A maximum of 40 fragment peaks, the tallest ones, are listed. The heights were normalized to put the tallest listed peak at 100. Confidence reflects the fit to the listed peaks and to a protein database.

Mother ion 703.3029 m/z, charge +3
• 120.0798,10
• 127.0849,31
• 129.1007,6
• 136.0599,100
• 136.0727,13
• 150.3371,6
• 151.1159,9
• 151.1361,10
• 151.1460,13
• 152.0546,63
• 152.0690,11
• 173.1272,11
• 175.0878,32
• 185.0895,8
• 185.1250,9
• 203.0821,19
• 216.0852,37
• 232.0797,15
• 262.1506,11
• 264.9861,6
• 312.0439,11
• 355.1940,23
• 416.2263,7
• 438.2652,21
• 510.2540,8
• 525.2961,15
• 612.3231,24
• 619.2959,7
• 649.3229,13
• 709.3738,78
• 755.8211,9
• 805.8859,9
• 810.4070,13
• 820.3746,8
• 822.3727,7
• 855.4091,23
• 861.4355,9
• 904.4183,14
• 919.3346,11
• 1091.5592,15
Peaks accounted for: 185.1250 y1, 438.2652 y4, 525.2961 y5, 612.3231 y6, 709.3738 y7, 355.1940 y7++, 1091.5592 y11, 820.3746 y15++, 203.0821 b2, 649.3229 y13-H3PO4++, 904.4183 y17-H3PO4++, 919.3346 b8-H3PO4, 175.0878 a2, 185.0895 internal-PS, 120.0798 imm(F)
Potential peptides:
#1 AMVS(ph)PFHS(ph)PPSTPSSPGVR(+10) [0.98]
Mods: phosphorylation on S4, phosphorylation on S8 and a heavy SILAC label on R19
Chemical formula: C79[13C]6H134N20[15N]4O32P2S
Share of listed intensity explained: 40%
Source protein: CapZ-interacting protein (RCSD1, Q6JBY9)
Location: 113-131
Organism: Homo sapiens
Observed mass: 2106.887 Da

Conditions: Species of origin: Homo sapiens. MS used: Orbitrap Fusion.